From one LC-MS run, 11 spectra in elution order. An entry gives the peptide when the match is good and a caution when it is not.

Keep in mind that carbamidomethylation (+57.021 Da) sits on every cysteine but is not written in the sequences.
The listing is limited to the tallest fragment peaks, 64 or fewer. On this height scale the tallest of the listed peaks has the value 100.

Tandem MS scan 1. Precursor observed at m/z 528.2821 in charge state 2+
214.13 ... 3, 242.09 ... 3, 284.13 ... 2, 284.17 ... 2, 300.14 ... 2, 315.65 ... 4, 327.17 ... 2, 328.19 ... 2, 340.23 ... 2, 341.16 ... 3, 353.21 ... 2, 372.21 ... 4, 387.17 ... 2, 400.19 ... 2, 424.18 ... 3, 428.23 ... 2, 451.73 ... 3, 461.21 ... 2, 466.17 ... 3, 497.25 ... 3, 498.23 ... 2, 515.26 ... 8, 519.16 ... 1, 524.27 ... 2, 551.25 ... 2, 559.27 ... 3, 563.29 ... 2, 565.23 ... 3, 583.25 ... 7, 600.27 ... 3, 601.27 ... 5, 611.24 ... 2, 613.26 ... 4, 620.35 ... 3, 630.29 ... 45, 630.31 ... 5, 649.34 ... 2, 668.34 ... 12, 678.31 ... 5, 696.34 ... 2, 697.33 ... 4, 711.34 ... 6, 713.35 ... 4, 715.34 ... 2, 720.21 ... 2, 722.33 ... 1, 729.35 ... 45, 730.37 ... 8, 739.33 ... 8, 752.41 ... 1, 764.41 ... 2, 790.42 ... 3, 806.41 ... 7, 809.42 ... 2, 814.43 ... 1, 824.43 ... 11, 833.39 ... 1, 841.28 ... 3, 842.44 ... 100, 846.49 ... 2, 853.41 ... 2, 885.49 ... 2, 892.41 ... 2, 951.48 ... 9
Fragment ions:
y2	284.17
y4	428.23
y5-18	497.25
y5-17	498.23
y5	515.26
b5-17	524.27
y6-17	613.26
y6	630.29
y7-18	711.34
y7	729.35
y8-18	824.43
y8	842.44
b9-17	892.41
Top candidate: NVLVDSGSHK
Posterior probability: 98%
Lower-ranked matches: -

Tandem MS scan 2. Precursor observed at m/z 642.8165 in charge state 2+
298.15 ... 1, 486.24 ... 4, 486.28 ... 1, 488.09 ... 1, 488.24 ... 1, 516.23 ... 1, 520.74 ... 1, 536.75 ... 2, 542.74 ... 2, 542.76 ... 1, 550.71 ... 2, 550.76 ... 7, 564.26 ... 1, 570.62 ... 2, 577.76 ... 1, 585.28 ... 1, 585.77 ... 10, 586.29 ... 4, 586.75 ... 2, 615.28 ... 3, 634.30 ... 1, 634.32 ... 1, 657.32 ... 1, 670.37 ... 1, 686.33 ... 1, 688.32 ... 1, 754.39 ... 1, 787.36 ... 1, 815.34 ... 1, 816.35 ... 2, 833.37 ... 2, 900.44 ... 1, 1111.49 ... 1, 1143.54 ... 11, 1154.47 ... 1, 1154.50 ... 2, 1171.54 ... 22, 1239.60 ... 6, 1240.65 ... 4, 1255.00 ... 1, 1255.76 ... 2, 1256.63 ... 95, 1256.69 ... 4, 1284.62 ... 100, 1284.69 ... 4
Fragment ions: none
Top candidate: none found

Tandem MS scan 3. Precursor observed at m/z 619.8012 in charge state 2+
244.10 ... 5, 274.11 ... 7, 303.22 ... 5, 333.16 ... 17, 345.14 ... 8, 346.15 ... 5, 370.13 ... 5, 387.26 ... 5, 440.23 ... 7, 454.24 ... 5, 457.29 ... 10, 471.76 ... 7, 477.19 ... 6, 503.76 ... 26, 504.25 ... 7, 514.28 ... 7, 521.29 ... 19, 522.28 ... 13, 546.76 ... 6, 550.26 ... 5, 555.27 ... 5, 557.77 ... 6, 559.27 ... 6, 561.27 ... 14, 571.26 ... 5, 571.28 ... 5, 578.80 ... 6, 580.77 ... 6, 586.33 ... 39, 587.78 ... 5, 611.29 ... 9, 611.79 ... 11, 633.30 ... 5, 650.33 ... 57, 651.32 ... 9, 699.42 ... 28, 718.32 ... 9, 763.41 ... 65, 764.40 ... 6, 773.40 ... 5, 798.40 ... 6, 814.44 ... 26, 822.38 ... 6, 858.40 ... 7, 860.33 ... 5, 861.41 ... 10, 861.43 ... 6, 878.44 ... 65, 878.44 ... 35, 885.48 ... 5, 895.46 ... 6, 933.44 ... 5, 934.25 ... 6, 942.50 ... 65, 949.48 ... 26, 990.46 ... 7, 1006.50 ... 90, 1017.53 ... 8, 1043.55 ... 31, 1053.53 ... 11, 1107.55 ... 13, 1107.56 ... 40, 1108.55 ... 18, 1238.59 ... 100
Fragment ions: none
Top candidate: none found

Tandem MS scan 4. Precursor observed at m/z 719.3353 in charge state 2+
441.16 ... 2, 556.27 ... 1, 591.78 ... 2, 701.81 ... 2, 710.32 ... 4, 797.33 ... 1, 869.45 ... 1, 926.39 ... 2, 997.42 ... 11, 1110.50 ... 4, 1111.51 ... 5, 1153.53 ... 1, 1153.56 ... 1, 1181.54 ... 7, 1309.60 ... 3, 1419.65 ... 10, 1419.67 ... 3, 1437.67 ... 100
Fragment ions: none
Top candidate: unidentified

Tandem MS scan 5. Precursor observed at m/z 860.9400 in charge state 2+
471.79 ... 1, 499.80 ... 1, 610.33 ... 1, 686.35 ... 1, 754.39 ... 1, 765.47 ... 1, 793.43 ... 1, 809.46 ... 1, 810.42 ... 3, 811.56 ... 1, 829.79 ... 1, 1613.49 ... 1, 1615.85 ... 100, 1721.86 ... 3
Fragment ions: none
Top candidate: no peptide assigned

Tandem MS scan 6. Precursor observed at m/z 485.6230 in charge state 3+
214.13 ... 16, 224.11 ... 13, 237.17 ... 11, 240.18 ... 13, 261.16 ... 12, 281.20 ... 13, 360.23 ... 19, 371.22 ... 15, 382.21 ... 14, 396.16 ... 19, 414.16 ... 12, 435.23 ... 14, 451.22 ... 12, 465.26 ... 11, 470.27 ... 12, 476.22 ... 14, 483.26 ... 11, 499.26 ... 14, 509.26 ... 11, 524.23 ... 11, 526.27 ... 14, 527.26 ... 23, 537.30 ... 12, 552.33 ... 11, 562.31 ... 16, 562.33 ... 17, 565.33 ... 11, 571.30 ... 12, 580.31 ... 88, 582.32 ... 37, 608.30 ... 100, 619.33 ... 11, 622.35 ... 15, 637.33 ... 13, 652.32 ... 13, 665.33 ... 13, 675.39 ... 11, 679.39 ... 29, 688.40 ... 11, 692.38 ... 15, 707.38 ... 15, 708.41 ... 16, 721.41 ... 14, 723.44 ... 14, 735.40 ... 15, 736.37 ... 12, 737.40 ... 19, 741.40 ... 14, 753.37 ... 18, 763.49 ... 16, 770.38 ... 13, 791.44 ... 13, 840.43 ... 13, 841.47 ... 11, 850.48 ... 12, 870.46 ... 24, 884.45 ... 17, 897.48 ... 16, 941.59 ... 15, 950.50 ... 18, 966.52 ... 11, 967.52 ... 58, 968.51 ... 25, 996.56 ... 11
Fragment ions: none
Top candidate: not identified

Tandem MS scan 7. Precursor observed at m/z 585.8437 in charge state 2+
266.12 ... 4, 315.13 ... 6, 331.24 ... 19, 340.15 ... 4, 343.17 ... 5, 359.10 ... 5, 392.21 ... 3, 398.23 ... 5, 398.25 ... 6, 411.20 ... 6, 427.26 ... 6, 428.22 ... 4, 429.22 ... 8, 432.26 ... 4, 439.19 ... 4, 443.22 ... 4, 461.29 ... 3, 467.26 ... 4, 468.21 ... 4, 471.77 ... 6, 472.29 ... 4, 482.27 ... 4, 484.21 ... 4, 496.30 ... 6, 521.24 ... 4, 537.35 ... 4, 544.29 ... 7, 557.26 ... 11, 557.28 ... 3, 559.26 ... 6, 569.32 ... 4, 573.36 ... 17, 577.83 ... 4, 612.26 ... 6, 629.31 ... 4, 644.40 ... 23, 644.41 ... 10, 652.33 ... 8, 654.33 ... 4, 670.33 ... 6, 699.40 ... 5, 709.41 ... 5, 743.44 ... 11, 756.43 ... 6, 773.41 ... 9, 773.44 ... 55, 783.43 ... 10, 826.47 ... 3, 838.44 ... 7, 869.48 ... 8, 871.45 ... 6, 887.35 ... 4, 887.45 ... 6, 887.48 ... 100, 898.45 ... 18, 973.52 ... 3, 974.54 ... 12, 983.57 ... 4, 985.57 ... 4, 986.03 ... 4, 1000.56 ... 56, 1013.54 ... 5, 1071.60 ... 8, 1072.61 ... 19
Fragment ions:
NEA internal	315.13
b4	398.23
EAIE internal	443.22
y5	573.36
y6	644.40
y7	773.44
y8-18	869.48
y8	887.48
y9	1000.56
y10	1071.60
Top candidate: VAINEAIELAK
Posterior probability: 95%
Lower-ranked matches: -

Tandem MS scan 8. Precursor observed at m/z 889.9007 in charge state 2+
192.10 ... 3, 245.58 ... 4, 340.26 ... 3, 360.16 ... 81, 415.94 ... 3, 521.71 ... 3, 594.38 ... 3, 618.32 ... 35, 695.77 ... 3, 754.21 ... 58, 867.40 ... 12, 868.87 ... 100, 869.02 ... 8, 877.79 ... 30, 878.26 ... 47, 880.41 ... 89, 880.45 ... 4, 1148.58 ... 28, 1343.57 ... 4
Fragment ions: none
Top candidate: none found

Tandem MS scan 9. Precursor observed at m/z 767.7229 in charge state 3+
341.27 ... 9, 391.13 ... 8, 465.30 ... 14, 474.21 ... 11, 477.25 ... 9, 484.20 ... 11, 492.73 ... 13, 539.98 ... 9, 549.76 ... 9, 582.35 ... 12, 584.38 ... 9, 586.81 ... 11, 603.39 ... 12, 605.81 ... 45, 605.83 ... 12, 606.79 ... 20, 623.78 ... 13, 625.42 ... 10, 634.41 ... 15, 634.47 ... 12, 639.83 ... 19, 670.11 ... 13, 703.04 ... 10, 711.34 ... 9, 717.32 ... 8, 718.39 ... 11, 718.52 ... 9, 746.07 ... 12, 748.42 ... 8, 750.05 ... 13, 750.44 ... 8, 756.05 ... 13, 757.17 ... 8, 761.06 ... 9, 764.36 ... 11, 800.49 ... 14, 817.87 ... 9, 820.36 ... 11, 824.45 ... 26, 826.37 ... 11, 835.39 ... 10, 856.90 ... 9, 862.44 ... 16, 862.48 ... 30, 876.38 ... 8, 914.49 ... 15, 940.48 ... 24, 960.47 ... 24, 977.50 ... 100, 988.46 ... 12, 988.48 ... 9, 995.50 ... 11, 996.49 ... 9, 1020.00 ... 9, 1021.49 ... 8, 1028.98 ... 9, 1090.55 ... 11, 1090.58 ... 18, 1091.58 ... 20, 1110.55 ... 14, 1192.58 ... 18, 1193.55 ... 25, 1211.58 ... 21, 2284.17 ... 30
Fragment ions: none
Top candidate: no confident match

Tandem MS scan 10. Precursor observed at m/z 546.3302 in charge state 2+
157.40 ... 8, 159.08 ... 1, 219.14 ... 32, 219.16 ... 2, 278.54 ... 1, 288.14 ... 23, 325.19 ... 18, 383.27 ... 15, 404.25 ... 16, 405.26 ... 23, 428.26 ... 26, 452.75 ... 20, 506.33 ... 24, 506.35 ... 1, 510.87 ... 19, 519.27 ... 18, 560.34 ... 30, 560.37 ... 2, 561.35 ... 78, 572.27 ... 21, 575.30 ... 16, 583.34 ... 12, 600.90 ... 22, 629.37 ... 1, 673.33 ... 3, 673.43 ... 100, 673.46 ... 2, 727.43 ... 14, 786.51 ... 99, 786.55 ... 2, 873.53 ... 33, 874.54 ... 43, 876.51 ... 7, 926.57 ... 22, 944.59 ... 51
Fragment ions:
y6	673.43
y7	786.51
y8	873.53
y9-18	926.57
y9	944.59
Top candidate: FASIDLLKGK
Posterior probability: 65%
Lower-ranked matches: -

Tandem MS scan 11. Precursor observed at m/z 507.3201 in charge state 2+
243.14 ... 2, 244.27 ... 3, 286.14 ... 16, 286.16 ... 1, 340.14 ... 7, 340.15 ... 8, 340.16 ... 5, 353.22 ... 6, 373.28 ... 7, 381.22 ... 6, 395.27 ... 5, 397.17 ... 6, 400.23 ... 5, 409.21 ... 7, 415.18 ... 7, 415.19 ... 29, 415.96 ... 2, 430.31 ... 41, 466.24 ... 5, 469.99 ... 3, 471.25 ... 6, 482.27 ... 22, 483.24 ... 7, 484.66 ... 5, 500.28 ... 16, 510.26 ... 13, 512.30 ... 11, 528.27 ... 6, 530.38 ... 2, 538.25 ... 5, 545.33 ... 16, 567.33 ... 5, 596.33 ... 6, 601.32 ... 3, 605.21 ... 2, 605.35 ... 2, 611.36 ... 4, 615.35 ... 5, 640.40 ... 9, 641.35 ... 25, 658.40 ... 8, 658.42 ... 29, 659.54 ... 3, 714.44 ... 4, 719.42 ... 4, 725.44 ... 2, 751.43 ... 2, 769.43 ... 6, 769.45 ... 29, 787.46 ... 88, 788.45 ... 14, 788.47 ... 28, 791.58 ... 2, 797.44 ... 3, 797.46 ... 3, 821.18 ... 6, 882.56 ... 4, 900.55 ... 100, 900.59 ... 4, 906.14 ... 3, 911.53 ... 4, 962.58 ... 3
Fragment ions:
LDG internal	286.14
y3	373.28
y4	430.31
LELD internal	471.25
y5	545.33
y6-18	640.40
b6	641.35
y6	658.42
y7-18	769.45
y7	787.46
y8	900.55
Top candidate: ILELDGLLK
Posterior probability: 95%
Lower-ranked matches: -

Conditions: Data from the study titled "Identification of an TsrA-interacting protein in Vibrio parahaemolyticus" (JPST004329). Sample details: organism: Vibrio parahaemolyticus; strain: RIMD2210633. Digestion protease: trypsin.